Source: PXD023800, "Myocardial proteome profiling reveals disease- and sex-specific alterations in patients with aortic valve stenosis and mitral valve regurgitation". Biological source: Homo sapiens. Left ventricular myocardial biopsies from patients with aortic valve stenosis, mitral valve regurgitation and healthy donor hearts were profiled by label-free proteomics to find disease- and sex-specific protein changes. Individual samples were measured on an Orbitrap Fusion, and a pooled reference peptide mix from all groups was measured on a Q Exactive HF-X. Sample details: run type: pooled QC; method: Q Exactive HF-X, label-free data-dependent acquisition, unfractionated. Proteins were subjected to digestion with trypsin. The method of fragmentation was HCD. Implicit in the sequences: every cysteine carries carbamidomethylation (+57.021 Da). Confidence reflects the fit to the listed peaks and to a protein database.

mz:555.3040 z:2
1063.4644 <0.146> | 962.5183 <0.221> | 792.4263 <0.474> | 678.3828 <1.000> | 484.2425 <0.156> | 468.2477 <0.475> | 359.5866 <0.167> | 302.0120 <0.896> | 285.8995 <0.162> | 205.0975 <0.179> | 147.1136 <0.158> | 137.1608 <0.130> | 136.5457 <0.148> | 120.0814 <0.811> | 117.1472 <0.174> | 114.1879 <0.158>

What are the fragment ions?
[(147.1136, "y1 +K"), (468.2477, "y4 +SSF"), (678.3828, "y6 +PI"), (792.4263, "y7 +N"), (205.0975, "b2 +FG"), (120.0814, "Imm-F")]

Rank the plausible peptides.
FGINPISSFK, 99%

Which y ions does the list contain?
y1, y4, y6 and y7.